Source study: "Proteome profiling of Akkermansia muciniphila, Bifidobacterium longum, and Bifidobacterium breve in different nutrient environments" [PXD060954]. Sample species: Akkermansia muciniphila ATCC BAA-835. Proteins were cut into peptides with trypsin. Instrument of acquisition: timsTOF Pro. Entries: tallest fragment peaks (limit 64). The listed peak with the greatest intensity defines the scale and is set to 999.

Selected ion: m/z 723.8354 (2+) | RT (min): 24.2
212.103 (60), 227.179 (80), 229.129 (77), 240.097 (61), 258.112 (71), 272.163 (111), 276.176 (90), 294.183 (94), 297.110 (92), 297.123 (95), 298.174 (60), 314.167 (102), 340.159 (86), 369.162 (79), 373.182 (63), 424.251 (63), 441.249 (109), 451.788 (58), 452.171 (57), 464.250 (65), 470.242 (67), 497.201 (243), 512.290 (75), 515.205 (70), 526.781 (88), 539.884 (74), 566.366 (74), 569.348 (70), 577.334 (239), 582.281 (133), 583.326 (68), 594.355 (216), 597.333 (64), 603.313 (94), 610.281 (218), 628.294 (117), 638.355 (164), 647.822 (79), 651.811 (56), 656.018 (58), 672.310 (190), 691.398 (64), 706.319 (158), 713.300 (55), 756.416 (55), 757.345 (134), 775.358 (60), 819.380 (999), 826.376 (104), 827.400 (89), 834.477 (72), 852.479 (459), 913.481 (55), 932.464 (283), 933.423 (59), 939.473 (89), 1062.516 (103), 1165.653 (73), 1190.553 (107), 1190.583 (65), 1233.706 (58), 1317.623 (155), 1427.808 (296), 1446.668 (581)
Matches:
1. EQGAEIFC[Carbamidomethyl]AFFK 99%
Modified residues: carbamidomethylation on C8
Error: -6.0 ppm
Backbone bonds with an ion: 8 of 11
Protein: Exodeoxyribonuclease 7 large subunit (xseA, B2UMI1)
Location: 57-68
Observed mass: 1445.656 Da
Order taken from the database: G3-E5, F11-K12
Fragment matches:
212.103 60 unassigned
227.179 80 unassigned
229.129 77 unassigned
240.097 61 b2-H2O
258.112 71 b2
272.163 111 unassigned
276.176 90 unassigned
294.183 94 y2
297.110 92 unassigned
297.123 95 b3-H2O
298.174 60 unassigned
314.167 102 internal-AEI
340.159 86 unassigned
369.162 79 unassigned
373.182 63 unassigned
424.251 63 unassigned
441.249 109 y3
451.788 58 unassigned
452.171 57 unassigned
464.250 65 unassigned
470.242 67 unassigned
497.201 243 b5-H2O
512.290 75 y4
515.205 70 b5
526.781 88 unassigned
539.884 74 unassigned
566.366 74 unassigned
569.348 70 unassigned
577.334 239 unassigned
582.281 133 unassigned
583.326 68 unassigned
594.355 216 unassigned
597.333 64 unassigned
603.313 94 unassigned
610.281 218 b6-H2O
628.294 117 b6
638.355 164 unassigned
647.822 79 unassigned
651.811 56 unassigned
656.018 58 unassigned
672.310 190 y5
691.398 64 unassigned
706.319 158 unassigned
713.300 55 unassigned
756.416 55 unassigned
757.345 134 b7-H2O
775.358 60 b7
819.380 999 y6
826.376 104 unassigned
827.400 89 unassigned
834.477 72 unassigned
852.479 459 unassigned
913.481 55 unassigned
932.464 283 y7
933.423 59 unassigned
939.473 89 unassigned
1062.516 103 unassigned
1165.653 73 unassigned
1190.553 107 unassigned
1190.583 65 unassigned
1233.706 58 unassigned
1317.623 155 y11
1427.808 296 unassigned
1446.668 581 prec